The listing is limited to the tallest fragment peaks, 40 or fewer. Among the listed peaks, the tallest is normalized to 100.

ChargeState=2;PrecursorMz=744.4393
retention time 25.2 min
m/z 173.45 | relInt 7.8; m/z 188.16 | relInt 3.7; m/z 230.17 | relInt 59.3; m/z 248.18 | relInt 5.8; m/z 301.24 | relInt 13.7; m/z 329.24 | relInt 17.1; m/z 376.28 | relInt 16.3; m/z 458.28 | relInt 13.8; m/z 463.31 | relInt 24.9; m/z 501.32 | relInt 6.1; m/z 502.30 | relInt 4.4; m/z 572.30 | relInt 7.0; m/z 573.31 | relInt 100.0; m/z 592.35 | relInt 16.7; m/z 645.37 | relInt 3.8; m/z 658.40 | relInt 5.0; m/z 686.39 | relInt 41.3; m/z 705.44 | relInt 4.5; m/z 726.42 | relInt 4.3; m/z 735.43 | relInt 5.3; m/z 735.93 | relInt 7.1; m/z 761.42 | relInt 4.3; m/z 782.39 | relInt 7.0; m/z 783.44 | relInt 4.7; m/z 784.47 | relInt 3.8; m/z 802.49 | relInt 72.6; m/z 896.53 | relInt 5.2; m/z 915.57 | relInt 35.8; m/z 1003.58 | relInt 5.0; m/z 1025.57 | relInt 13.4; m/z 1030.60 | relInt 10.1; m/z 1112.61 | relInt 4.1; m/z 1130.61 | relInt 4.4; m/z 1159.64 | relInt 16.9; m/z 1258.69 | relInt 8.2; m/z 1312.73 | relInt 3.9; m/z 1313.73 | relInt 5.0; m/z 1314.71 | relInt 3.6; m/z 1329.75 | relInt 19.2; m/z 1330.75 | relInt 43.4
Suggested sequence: [TMT6plex]-VEDLPIESK[TMT6plex], probability 99%
Calculated mass: 1486.8649 Da
Bonds covered: 8 of 8
Assigned peaks: 230.17 [tag ion], 301.24 [a1], 329.24 [b1], 376.28 [y1], 458.28 [b2], 463.31 [y2], 573.31 [b3], 592.35 [y3], 658.40 [a4], 686.39 [b4], 705.44 [y4], 735.43 [precursor-H2O 2+], 735.93 [precursor-H2O 2+ M+1], 783.44 [b5], 802.49 [y5], 896.53 [b6], 915.57 [y6], 1025.57 [b7], 1030.60 [y7], 1112.61 [b8], 1159.64 [y8]

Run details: Origin (species): Arabidopsis thaliana. Quantitative proteomics of Arabidopsis thaliana seedlings comparing the gr1 mutant with wild type. Samples were TMT 6-plex labelled, pooled and fractionated by high pH reverse-phase HPLC, so each run is one fraction of the mixed sample. Sample details: material: seedling. Proteolysis: trypsin. Fragmentation was carried out by HCD, with Q Exactive as the instrument.